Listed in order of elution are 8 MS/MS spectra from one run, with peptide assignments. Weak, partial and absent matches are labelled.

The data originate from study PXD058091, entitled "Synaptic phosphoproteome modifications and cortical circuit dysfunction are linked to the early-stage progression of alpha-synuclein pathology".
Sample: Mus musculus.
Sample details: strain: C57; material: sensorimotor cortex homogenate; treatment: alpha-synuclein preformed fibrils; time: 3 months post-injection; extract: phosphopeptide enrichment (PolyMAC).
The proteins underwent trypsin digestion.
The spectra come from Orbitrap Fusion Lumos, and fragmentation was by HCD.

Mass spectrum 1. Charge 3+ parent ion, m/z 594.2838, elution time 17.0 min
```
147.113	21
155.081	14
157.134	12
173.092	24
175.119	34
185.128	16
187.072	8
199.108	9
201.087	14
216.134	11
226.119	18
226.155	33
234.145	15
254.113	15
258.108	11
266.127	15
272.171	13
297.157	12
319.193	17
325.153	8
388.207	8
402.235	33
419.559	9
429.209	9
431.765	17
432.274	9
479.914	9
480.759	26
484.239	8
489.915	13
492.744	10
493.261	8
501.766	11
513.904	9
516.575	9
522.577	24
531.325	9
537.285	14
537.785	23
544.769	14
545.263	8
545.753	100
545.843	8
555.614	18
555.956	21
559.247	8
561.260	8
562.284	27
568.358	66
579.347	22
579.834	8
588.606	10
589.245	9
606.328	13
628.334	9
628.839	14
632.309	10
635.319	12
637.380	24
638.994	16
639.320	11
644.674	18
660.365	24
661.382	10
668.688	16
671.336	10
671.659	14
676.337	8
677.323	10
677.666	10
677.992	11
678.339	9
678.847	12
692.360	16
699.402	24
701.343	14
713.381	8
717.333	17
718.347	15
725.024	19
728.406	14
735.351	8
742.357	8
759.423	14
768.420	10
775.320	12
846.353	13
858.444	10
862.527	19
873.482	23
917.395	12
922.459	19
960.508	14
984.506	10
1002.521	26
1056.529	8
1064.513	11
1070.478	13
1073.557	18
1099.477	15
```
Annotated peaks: 147.11: y(1), 216.13: y(2)-H2O, 234.15: y(2), 297.16: b(4)-NH3, 402.24: y(4), 429.21: b(5), 588.61: precursor-NH3³⁺, 589.25: b(6), 699.40: y(7), 717.33: b(7), 742.36: y(15)-H3PO4²⁺, 768.42: y(8)-H3PO4
Assignment: KAGGDC[Carbamidomethyl]KPTS[Phospho]PSLPASK - 85%
Probably co-isolated: IAENVEEVKR, charge 2, m/z 593.83; its peaks: 175.12: y(1), 185.13: b(2), 531.33: y(4), 660.37: y(5), 873.48: y(7), 1002.52: y(8), 1073.56: y(9)

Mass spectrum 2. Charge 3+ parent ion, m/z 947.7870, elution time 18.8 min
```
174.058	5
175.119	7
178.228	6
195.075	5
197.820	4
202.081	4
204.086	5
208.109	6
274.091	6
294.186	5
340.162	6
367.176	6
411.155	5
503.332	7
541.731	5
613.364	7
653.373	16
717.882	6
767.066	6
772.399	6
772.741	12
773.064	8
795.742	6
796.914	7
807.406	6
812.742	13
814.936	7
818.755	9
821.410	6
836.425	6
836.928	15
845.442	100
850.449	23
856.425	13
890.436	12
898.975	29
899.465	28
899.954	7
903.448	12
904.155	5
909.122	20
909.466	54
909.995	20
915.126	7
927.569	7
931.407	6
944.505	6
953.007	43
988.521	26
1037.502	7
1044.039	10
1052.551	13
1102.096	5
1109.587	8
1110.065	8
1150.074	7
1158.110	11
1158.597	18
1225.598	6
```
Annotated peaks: 175.12: y(1), 202.08: internal-SGG, 340.16: internal-PNQ, 653.37: y(6), 717.88: y(13)²⁺, 796.91: y(15)²⁺, 836.43: y(16)-H2O²⁺, 836.93: y(16)-NH3²⁺, 845.44: y(16)²⁺, 915.13: precursor-H3PO4³⁺, 944.51: y(18)-NH3²⁺, 953.01: y(18)²⁺, 988.52: y(19)²⁺, 1044.04: y(20)-NH3²⁺, 1052.55: y(20)²⁺, 1109.59: y(21)²⁺, 1158.11: y(22)²⁺
Assignment: ASGGSS[Phospho]PNQASKPSASLSSHNRPPVQGR - 55%; else AS[Phospho]GGSSPNQASKPSASLSSHNRPPVQGR - 20%; else ASGGS[Phospho]SPNQASKPSASLSSHNRPPVQGR - 15%
The doubt is over which residue is modified.

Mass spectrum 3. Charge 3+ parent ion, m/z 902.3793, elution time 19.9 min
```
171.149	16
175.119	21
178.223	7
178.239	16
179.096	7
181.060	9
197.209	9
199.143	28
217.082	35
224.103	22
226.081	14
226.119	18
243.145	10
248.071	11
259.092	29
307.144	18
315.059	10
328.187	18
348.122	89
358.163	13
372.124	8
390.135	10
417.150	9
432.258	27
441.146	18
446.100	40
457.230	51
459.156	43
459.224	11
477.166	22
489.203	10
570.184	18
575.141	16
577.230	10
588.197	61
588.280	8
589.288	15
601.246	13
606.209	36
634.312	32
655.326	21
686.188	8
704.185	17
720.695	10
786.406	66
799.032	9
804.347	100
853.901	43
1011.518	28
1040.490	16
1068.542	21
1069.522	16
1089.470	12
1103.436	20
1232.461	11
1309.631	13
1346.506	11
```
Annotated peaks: 175.12: y(1), 248.07: b(2), 432.26: y(3), 655.33: y(14)²⁺, 786.41: y(7), 1011.52: y(10), 1040.49: y(24)²⁺, 1068.54: y(11), 1309.63: y(14)
Assignment: SC[Carbamidomethyl]S[Phospho]GPGPGSSSGSGPGPGSGPGAPAADKER - 55%; else S[Phospho]C[Carbamidomethyl]SGPGPGSSSGSGPGPGSGPGAPAADKER - 10%; else SC[Carbamidomethyl]SGPGPGSSSGS[Phospho]GPGPGSGPGAPAADKER - 5%
The doubt is over which residue is modified.

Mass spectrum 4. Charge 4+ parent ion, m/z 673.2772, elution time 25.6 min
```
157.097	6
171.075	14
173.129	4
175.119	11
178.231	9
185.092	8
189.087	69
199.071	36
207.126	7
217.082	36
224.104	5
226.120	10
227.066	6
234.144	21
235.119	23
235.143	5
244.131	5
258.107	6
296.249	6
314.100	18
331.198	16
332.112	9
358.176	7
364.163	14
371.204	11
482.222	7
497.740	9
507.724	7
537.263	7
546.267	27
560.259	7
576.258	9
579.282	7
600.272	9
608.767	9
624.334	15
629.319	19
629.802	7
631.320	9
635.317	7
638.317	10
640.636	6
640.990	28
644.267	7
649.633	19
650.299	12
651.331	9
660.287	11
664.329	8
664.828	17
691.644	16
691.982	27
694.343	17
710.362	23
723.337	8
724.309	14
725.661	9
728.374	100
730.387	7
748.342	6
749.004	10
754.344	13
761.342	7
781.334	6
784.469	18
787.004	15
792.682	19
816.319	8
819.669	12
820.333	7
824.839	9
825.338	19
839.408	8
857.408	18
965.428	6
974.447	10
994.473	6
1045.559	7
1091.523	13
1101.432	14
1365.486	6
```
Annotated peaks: 157.10: internal-PS-CO, 185.09: internal-PS, 189.09: a(2), 199.07: b(2)-H2O, 207.13: internal-PH-CO, 217.08: b(2), 234.14: y(2), 235.12: internal-PH, 314.10: b(3)-H2O, 332.11: b(3), 358.18: internal-PPY, 364.16: internal-PHE, 371.20: y(3), 497.74: y(8)²⁺, 537.26: y(9)-H2O²⁺, 546.27: y(9)²⁺, 629.80: y(11)-NH3²⁺, 631.32: y(5), 638.32: y(11)²⁺, 649.63: y(17)³⁺, 710.36: y(6)-H2O, 723.34: y(13)-H2O²⁺, 724.31: y(19)³⁺, 728.37: y(6), 781.33: y(14)-NH3²⁺, 787.00: y(21)³⁺, 825.34: y(22)³⁺, 839.41: y(7)-H2O, 857.41: y(7), 965.43: y(17)-NH3²⁺, 994.47: y(8), 1091.52: y(9)
Assignment: DTDSTGS[Phospho]PDRDGMPSPHEPPYHSK - 45%; else DTDSTGSPDRDGMPS[Phospho]PHEPPYHSK - 40%
The doubt is over which residue is modified.

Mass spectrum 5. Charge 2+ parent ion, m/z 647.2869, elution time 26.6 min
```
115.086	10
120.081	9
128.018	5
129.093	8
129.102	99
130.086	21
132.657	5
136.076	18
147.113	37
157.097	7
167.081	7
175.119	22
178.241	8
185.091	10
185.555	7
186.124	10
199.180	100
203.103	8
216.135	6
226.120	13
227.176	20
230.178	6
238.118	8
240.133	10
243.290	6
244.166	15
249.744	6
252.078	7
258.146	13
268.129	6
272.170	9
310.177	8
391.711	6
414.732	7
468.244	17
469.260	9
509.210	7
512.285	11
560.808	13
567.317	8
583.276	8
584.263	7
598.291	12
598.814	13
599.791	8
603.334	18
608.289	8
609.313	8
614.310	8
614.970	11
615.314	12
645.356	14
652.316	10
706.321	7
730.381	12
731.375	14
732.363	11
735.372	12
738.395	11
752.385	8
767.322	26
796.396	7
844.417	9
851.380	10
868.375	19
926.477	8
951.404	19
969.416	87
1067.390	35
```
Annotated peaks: 129.10: y(1)-H2O, 130.09: y(1)-NH3, 136.08: imm(Y), 147.11: y(1), 199.18: a(2), 227.18: b(2), 310.18: y(2), 468.24: y(4), 583.28: y(5), 598.29: precursor-H3PO4²⁺, 767.32: y(7)-H3PO4, 868.38: y(8)-H3PO4, 969.42: y(9)-H3PO4, 1067.39: y(9)
Assignment: LITTDS[Phospho]DGTYK - 85%; else LITT[Phospho]DSDGTYK - 10%
The doubt is over which residue is modified.

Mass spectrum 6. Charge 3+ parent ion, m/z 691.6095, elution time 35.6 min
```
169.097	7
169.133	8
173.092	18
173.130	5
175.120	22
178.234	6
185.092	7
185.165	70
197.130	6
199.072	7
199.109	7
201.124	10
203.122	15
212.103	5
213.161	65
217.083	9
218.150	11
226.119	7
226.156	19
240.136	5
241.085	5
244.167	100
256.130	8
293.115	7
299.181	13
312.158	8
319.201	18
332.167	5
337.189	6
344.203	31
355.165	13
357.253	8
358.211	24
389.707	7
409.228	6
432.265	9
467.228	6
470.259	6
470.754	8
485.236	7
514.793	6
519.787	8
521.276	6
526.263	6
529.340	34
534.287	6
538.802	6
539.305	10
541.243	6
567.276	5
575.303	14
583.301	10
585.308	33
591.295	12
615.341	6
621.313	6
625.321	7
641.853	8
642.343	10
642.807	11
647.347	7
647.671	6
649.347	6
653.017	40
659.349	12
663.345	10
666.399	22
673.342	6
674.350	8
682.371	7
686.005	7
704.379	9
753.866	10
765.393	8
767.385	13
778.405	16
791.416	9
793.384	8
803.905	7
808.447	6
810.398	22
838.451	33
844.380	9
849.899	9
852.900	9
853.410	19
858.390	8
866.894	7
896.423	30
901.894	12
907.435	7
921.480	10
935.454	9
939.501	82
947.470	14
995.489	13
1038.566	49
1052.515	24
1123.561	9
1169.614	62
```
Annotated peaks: 173.09: b(2), 226.16: y(2)-H2O, 244.17: y(2), 357.25: y(3), 389.71: y(6)²⁺, 615.34: y(5), 753.87: y(13)-H3PO4²⁺, 778.41: y(6), 844.38: b(8)-H3PO4, 901.89: y(15)-H3PO4²⁺
Assignment: TAS[Phospho]ETRSEGS[Phospho]EYEEIPK - 60%; else TAS[Phospho]ETRS[Phospho]EGSEYEEIPK - 10%; else TAS[Phospho]ET[Phospho]RSEGSEYEEIPK - 5%; else TASETRS[Phospho]EGS[Phospho]EYEEIPK - 5%
The doubt is over which residue is modified.
Probably co-isolated: VIMVTGDHPITAK, charge 2, m/z 691.38; its peaks: 213.16: b(2), 218.15: y(2), 319.20: y(3), 344.20: b(3), 529.34: y(5), 666.40: y(6), 838.45: y(8), 939.50: y(9), 1038.57: y(10), 1169.61: y(11)

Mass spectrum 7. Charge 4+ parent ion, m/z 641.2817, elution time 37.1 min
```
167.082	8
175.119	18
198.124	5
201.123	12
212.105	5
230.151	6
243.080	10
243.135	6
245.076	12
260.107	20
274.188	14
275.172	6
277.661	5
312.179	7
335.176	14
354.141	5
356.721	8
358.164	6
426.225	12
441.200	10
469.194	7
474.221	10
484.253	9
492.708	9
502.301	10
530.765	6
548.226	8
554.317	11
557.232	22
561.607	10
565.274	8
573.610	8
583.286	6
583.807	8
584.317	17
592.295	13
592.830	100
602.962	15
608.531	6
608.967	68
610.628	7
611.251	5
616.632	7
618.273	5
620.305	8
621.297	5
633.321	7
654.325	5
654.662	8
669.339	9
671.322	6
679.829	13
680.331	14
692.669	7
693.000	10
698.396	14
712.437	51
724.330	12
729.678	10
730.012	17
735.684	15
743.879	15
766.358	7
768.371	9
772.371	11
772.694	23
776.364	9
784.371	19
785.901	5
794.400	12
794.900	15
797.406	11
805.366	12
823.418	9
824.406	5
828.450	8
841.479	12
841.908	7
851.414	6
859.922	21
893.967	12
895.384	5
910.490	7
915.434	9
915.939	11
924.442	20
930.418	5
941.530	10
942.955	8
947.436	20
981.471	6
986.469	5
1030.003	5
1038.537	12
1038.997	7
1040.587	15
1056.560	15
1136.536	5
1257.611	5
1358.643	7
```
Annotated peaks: 175.12: y(1), 243.08: b(2)-NH3, 260.11: b(2), 277.66: y(4)²⁺, 312.18: y(2), 335.18: y(5)²⁺, 358.16: internal-EDI, 426.23: y(3), 474.22: y(7)²⁺, 530.77: y(8)²⁺, 554.32: y(4), 565.27: y(9)-H3PO4²⁺, 669.34: y(5), 679.83: y(11)-H3PO4²⁺, 680.33: y(11)-H3PO4²⁺ isotope, 743.88: y(12)-H3PO4²⁺, 766.36: y(6)-H2O, 784.37: y(6), 794.40: y(13)-H3PO4²⁺, 794.90: y(13)-H3PO4²⁺ isotope, 859.92: y(14)-H3PO4²⁺, 924.44: y(15)-H3PO4²⁺, 930.42: y(7)-NH3, 947.44: y(7), 1257.61: y(10)-H3PO4, 1358.64: y(11)-H3PO4
Assignment: MQEDIEMTKTQS[Phospho]IYDDKNHR - 95%

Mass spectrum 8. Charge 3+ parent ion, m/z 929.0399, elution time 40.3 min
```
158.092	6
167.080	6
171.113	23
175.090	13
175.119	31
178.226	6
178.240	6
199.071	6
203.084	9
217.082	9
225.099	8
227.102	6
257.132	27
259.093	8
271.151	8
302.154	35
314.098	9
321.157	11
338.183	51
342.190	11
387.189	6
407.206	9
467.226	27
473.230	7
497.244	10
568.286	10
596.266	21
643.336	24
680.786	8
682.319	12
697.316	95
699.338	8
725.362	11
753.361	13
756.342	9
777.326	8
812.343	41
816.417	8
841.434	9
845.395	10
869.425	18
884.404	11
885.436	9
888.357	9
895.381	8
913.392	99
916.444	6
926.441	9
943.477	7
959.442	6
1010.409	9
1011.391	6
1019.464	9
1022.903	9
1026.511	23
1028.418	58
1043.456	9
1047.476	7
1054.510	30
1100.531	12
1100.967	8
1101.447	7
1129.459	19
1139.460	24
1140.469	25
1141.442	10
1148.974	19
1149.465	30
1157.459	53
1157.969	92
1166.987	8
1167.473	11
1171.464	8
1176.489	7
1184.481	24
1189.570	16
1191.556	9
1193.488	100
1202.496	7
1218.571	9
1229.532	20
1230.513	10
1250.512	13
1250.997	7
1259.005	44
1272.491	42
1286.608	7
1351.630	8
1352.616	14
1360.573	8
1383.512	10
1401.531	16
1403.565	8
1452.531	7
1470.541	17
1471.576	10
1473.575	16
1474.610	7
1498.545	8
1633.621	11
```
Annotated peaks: 158.09: y(1)-NH3, 171.11: b(2), 175.09: internal-MA-CO, 175.12: y(1), 199.07: internal-DT-H2O, 203.08: internal-MA, 217.08: internal-DT, 227.10: internal-PE, 259.09: internal-EE, 271.15: internal-GGR, 302.15: b(3), 321.16: y(2)-NH3, 338.18: y(2), 342.19: internal-AGGR, 467.23: y(3), 596.27: y(4), 643.34: b(7), 697.32: y(5), 812.34: y(6), 841.43: a(9), 869.43: b(9), 895.38: y(7)-H2O, 913.39: y(7), 1010.41: y(8)-H2O, 1011.39: y(8)-NH3, 1022.90: y(17)-H3PO4²⁺, 1026.51: a(11), 1028.42: y(8), 1054.51: b(11), 1129.46: y(19)-H3PO4²⁺, 1139.46: y(9)-H2O, 1140.47: y(9)-H2O isotope, 1157.46: y(9), 1157.97: y(20)-H3PO4²⁺, 1193.49: y(21)-H3PO4²⁺, 1259.01: y(22)-H3PO4²⁺, 1272.49: y(10), 1383.51: y(11)-H2O, 1401.53: y(11), 1470.54: y(12)-H3PO4, 1633.62: y(13)-H3PO4
Assignment: GLMAGGRPEGQYS[Phospho]EDEDTDTEEYR - 99%